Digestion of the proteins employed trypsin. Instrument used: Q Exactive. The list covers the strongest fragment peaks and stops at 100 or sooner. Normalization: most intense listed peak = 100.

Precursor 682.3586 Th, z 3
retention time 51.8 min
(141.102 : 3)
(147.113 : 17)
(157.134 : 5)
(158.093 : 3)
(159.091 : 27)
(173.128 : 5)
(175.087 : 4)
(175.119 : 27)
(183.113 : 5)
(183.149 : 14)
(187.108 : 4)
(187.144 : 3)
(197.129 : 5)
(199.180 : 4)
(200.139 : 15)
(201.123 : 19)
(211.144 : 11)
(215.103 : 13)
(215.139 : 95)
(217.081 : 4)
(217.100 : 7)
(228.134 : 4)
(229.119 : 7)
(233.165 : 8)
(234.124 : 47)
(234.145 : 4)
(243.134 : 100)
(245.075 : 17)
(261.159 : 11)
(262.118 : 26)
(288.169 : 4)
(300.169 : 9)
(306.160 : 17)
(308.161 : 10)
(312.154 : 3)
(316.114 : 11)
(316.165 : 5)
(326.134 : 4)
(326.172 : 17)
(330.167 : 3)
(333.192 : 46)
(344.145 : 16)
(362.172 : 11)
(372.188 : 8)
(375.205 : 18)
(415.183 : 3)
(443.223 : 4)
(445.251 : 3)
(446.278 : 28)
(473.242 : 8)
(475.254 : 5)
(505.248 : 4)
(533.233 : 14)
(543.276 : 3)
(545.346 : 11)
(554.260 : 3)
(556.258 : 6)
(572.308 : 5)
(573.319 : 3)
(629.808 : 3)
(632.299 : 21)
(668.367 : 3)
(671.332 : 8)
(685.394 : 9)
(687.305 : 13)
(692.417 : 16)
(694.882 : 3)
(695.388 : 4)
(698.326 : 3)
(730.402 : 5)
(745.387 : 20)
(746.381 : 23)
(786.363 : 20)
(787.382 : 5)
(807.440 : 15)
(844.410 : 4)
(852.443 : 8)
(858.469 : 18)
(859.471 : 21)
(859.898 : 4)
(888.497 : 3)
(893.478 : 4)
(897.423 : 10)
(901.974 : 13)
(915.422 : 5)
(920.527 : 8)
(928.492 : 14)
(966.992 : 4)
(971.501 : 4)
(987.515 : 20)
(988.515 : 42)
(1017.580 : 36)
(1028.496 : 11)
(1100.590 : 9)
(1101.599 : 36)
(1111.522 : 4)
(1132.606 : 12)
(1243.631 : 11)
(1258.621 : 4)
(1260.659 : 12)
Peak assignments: [(243.13, "b(2)"), (215.14, "a(2)"), (333.19, "y(2)"), (1017.58, "y(8)"), (446.28, "y(3)"), (159.09, "Imm-W"), (147.11, "y(1)"), (326.17, "internal DPL"), (344.15, "internal EVD"), (692.42, "y(5)"), (807.44, "y(6)"), (901.97, "y(15)(2+)"), (1260.66, "y(10)"), (1132.61, "y(9)"), (1028.50, "b(9)"), (545.35, "y(4)"), (362.17, "internal DFV"), (1243.63, "y(10)-NH3"), (316.11, "internal DEA"), (685.39, "internal PLDFVL"), (473.24, "internal PLDF"), (920.53, "y(7)"), (372.19, "internal KQD"), (852.44, "y(14)(2+)"), (316.17, "y(2)-NH3"), (475.25, "internal LDFV"), (730.40, "y(12)(2+)"), (572.31, "internal PLDFV"), (443.22, "internal AKQD"), (326.13, "internal EVD-H2O"), (695.39, "y(11)(2+)+i"), (694.88, "y(11)(2+)"), (415.18, "internal VDEA")]
Assignment: IEVDEAKQDPLDFVLWK
Confidence: 99%
Elemental formula: C95H145N21O29; Mass error: +1.1 ppm; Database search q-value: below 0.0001; Order taken from the database: I1-E2, D4-E5